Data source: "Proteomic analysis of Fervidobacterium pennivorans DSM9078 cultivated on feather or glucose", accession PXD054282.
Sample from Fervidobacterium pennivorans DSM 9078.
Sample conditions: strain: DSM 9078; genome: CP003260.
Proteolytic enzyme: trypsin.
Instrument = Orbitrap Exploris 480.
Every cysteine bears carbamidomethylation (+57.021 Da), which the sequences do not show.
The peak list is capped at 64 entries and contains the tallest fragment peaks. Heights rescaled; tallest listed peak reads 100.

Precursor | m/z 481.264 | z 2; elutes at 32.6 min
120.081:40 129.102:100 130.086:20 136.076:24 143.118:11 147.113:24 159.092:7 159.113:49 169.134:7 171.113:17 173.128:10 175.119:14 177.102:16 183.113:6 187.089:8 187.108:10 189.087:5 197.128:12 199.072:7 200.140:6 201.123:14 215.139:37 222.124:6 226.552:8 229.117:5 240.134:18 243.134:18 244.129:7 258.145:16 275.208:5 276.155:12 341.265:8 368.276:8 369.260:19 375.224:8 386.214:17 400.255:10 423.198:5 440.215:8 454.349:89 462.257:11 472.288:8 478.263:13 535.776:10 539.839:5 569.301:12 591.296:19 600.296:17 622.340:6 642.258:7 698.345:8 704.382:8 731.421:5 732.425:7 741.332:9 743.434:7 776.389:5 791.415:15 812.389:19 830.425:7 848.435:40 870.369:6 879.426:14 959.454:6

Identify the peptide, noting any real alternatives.
1) LGSLESVEK [99%]

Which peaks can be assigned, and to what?
* 129.10 = y1-H2O
* 130.09 = y1-NH3
* 143.12 = a2
* 147.11 = y1
* 171.11 = b2
* 240.13 = b3-H2O
* 258.15 = b3
* 276.16 = y2
* 375.22 = y3
* 462.26 = y4
* 591.30 = y5
* 704.38 = y6
* 791.42 = y7
* 830.43 = y8-H2O
* 848.44 = y8

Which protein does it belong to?
HEAT repeat-containing protein (Ferpe_1712, H9UE25), residues 400 to 408.

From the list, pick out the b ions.
b2 and b3.

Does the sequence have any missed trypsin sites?
No missed cleavages.